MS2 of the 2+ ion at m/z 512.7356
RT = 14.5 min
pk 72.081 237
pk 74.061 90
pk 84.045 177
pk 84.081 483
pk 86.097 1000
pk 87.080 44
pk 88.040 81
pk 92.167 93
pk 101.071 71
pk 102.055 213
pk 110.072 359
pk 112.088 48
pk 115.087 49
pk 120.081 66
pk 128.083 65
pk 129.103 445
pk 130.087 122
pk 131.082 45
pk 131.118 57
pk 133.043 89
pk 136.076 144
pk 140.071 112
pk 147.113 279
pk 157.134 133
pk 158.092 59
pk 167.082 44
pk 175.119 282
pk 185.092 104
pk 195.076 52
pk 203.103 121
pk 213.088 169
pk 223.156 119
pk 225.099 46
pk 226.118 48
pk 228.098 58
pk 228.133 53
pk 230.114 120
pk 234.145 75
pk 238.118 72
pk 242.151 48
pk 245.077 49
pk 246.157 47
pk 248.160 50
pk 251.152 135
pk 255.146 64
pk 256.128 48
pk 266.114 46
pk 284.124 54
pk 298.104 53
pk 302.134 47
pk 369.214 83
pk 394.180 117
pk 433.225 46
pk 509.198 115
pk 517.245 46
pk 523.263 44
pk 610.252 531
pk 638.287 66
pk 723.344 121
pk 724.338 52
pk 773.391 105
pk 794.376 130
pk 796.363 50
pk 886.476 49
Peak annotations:
immonium T: 74.061
immonium E-18: 84.045
immonium K-17: 84.081
immonium L/I: 86.097
immonium D: 88.040
a1: 102.055
y1-18: 129.103
y1-17: 130.087
immonium C(cam): 133.043
y1: 147.113
a2: 203.103
b2-18: 213.088
y2: 234.145
b3-18: 284.124
b3: 302.134
y3: 394.180
y4: 509.198
y5: 610.252
y6: 723.344
y7: 794.376
Peptide: ETAITDC[Carbamidomethyl]SK - high
Calculated monoisotopic mass: 1023.4543 Da | Precursor error: +2.3 ppm | Intensity explained: 55% | Bonds covered: 7 of 8 | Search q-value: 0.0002 | Residues whose order the peaks leave open: E1-T2

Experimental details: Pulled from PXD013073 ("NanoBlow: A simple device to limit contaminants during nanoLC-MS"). Taxon: Mus musculus. Whole mouse brain lysed in SDC, reduced/alkylated, trypsin digested, HLB-SPE cleanup; Easy-nLC 1000 with 7 cm C18-AQ column, 12 or 120 min gradients, Q Exactive positive mode, top-15 DDA HCD. The protease used was trypsin. MS/MS on Q Exactive, fragmentation by HCD.